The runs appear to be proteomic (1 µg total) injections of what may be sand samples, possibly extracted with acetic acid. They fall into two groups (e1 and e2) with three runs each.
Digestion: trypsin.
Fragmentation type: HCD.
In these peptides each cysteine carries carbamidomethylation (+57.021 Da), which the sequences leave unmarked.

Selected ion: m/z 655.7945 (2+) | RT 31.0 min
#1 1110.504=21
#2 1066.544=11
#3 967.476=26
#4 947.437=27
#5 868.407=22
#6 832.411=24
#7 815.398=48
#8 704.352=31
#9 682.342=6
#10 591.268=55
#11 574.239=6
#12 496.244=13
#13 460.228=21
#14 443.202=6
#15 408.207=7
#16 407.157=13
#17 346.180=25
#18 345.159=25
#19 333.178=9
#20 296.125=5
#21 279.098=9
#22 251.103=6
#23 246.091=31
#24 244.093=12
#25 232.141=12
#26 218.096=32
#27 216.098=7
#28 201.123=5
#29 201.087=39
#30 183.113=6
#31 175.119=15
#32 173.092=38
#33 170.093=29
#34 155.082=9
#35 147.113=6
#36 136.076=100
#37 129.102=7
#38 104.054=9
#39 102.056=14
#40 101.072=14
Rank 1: AEYDQIMNGNR (almost certain)
PTMs: none
Molecular formula: C53H83N17O20S
Precursor error: +1.8 ppm
Matched intensity: 58%
Residues whose order the peaks leave open: A1-E2, N8-N10
Ions assigned:
101.072  imm(Q)
102.056  imm(E)
104.054  imm(M)
136.076  imm(Y)
173.092  a2
175.119  y1
201.087  b2
216.098  internal DQ-CO
244.093  internal DQ
251.103  internal YD-CO
279.098  internal YD
407.157  internal YDQ
443.202  y4-NH3
460.228  y4
574.239  y5-NH3
591.268  y5
704.352  y6
832.411  y7
947.437  y8
1110.504  y9
Further peaks fit a co-eluting peptide: NMVVGESVYGEK (2+, m/z 656.32): y1 147.113, b2 246.091, y3 333.178, b3 345.159, y4 496.244, y6 682.342, y8 868.407, y9 967.476, y10 1066.544